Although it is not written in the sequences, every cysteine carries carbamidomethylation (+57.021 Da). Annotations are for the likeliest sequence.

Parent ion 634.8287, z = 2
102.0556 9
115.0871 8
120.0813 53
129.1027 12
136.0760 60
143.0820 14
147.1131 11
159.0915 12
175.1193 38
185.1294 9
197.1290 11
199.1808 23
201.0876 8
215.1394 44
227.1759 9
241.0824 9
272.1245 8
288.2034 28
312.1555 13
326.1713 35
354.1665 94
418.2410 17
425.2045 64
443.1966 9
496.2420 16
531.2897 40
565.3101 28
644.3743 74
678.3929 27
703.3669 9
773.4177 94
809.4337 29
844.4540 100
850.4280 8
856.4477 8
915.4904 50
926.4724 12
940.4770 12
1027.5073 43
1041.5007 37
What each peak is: y1 = 175.1193, y2 = 288.2034, y4 = 531.2897, y5 = 644.3743, y6 = 773.4177, y7 = 844.4540, y8 = 915.4904, b2 = 241.0824, b3 = 354.1665, b4 = 425.2045, b5 = 496.2420, a3 = 326.1713, internal AA-CO = 115.0871, internal AA = 143.0820, internal IA = 185.1294, internal AE = 201.0876, internal AAE = 272.1245, Imm-E = 102.0556
Suggested sequence: (pyro)-QEIAAELNELR (prob. 0.99)
Modified residues: cyclisation to pyroglutamate on the N-terminus | Explained intensity: 59% | Bond coverage: 8 of 10 | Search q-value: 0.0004 | Order not shown by the fragments: Q1-E2, N8-E9

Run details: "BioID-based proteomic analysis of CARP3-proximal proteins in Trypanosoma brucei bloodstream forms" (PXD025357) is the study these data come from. Sample source (organism): Trypanosoma brucei. Protease: trypsin. For these measurements the instrument was Q Exactive. Fragment peaks have been charge-reduced to 1+ wherever their charge could be determined.